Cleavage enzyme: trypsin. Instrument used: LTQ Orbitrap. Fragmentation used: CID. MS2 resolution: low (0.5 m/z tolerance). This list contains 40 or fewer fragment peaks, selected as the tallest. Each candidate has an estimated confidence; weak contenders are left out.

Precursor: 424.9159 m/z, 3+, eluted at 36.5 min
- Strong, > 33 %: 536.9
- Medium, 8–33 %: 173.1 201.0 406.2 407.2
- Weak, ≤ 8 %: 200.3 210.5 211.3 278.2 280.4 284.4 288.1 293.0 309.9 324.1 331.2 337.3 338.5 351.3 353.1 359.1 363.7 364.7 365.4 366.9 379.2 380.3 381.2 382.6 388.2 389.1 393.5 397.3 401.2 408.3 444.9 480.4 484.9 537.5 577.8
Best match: SILAELVRTDR, probability 99%
Formula: C54H97N17O18 | Theoretical neutral mass: 1271.7197 Da | Bond coverage: 3 of 10 | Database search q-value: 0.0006 | Precursor neutral mass: 1271.726 Da | Order not shown by the fragments: S1-I2, E5-R11
Peak identities: a_2 173.1, b_2 201.0, y_7 2+ 444.9, y_8 2+ 480.4, y_9 2+ 536.9